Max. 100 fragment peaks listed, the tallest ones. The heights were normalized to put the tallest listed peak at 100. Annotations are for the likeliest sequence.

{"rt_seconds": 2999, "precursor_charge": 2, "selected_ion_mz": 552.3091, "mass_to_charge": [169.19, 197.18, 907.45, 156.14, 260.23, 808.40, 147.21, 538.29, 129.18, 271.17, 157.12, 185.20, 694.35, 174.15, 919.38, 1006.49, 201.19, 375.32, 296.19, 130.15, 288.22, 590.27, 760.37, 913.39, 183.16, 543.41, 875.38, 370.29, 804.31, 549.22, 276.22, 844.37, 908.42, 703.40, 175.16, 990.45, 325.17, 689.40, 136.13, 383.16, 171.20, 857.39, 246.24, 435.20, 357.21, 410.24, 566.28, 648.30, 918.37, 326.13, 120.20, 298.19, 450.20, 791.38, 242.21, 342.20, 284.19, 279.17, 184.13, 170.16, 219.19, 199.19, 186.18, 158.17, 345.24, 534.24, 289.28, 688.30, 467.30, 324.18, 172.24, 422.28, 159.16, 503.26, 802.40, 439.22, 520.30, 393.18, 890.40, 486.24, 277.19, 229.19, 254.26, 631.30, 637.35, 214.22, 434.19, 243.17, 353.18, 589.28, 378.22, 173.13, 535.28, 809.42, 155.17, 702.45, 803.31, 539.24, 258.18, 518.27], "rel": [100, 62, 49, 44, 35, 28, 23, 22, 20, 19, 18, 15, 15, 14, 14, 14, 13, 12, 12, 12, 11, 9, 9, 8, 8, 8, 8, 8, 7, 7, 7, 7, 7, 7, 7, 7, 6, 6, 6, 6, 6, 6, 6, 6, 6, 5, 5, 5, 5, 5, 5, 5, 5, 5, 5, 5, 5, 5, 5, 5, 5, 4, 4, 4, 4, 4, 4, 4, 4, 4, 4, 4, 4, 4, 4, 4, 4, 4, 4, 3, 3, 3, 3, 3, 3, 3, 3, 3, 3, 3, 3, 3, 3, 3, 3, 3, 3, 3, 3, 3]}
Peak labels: a_2 169.19 | b_2 197.18 | y_8 907.45 | y_2 260.23 | y_7 808.40 | y_1 147.21 | y_4 538.29 | y_1-H2O 129.18 | y_6 694.35 | y_9 1006.49 | y_3 375.32 | b_3 296.19 | parent-H2O^2+ 543.41 | b_8 844.37 | y_8 isotope 908.42 | imm(Y) 136.13 | y_3-H2O 357.21 | b_4 410.24 | b_6 566.28 | b_5-NH3 450.20 | y_7-NH3 791.38 | y_2-H2O 242.21 | b_5 467.30 | y_4-H2O 520.30 | b_4-NH3 393.18 | y_5 637.35 | y_7 isotope 809.42 | y_4 isotope 539.24
Candidates, best first:
1) PVVNGVYDLK [near certain]
Modified residues: none | Calculated mass: 1102.6023 Da | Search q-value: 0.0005 | Organism: Salmonella phage | Neutral mass: 1102.604 Da | Residues whose order the peaks leave open: none

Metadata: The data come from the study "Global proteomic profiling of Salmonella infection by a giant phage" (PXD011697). The material is from Salmonella phage SPN3US. Protease: trypsin. The data come from Orbitrap Fusion Lumos. Expect fragment mass errors of up to 0.5 m/z.